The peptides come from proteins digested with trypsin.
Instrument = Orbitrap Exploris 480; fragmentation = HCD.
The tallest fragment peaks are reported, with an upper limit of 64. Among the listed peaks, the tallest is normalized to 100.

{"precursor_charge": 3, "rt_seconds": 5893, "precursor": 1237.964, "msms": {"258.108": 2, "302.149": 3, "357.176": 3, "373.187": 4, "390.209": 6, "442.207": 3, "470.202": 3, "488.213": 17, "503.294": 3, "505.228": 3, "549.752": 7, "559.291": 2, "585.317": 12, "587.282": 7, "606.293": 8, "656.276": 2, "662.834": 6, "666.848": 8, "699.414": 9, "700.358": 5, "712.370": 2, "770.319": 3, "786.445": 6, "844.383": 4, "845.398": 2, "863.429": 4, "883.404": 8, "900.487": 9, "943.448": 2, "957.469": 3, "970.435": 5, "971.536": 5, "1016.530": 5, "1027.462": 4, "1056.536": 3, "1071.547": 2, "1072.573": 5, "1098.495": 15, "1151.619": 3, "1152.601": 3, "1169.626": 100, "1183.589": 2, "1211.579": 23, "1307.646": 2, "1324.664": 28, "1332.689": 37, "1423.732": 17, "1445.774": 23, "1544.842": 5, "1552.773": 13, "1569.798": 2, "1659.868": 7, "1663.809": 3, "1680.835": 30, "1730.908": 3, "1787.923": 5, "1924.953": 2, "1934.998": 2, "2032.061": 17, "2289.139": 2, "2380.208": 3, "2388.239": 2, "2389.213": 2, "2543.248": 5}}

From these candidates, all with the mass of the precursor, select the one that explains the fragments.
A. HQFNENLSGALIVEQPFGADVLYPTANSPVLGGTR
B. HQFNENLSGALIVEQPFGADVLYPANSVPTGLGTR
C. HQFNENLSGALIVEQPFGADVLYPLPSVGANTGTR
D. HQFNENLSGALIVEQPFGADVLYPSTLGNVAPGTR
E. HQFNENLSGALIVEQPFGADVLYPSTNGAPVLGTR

A, which is HQFNENLSGALIVEQPFGADVLYPTANSPVLGGTR. Matching the b and y ions to the spectrum gives 38 for A, 35 for B, 34 for C, 34 for D and 34 for E.

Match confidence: very high
Fragment ions: internal-EQ (258.108); internal-PFG (302.149); internal-ENL (357.176); y4-NH3 (373.187); y4 (390.209); b7++ (442.207); internal-PFGAD (488.213); y5 (503.294); b9-H2O++ (505.228); b10++ (549.752); y12++ (585.317); internal-PFGADV (587.282); b11++ (606.293); b5 (656.276); b12++ (662.834); y13++ (666.848); y7 (699.414); b13++ (712.370); b6 (770.319); y8 (786.445); b7 (883.404); y9 (900.487); b8 (970.435); y20++ (1016.530); b9 (1027.462); y21-H2O++ (1071.547); y11 (1072.573); b10 (1098.495); y12-H2O (1151.619); y12-NH3 (1152.601); y12 (1169.626); a11 (1183.589); b11 (1211.579); b12-NH3 (1307.646); b12 (1324.664); y13 (1332.689); b13 (1423.732); y14 (1445.774); y15 (1544.842); b14 (1552.773); y16 (1659.868); b15-NH3 (1663.809); b15 (1680.835); y17 (1730.908); y18 (1787.923); b17 (1924.953); y19 (1934.998); y20 (2032.061); y22 (2289.139); b22 (2380.208); b23 (2543.248)